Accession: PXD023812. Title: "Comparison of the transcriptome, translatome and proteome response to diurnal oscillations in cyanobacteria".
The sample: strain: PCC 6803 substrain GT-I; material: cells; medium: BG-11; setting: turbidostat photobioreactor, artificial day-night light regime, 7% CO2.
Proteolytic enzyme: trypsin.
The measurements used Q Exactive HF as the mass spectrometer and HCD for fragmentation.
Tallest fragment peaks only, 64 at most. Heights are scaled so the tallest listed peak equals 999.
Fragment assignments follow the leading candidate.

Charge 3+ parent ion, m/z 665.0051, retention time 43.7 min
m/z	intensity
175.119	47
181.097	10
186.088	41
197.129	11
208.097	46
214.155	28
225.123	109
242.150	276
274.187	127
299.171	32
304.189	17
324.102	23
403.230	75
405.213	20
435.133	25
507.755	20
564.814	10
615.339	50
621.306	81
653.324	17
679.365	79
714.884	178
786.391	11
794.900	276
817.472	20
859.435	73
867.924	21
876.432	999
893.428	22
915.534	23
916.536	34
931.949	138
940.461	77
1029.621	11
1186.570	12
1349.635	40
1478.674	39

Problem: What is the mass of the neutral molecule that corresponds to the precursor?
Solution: It comes to 1991.993 Da, via (m/z − 1.00728) × 3.

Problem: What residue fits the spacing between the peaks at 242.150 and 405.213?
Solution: It works out to 163.063, which fits tyrosine (Y) (residue mass 163.063).

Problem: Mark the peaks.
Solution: 175.119: y1 +R; 274.187: y2 +V; 403.230: y3 +E; 859.435: y7; 564.814: y9 2+ +LR; 615.339: y10 2+ +T; 679.365: y11 2+ +Q; 714.884: y12 2+ +A; 794.900: y13 2+ +C[+57.0215]; 876.432: y14 2+ +Y; 940.461: y15 2+ +Q; 242.150: b2 +LQ; 405.213: b3 +Y; 786.391: y13-NH3 2+; 867.924: y14-NH3 2+; 931.949: y15-NH3 2+; 225.123: b2-NH3; 214.155: a2; 324.102: internal-YC[+57.0215]

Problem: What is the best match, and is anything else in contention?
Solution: LQYC[+57.0215]AQTLRPLMDEVR (confidence 0.99)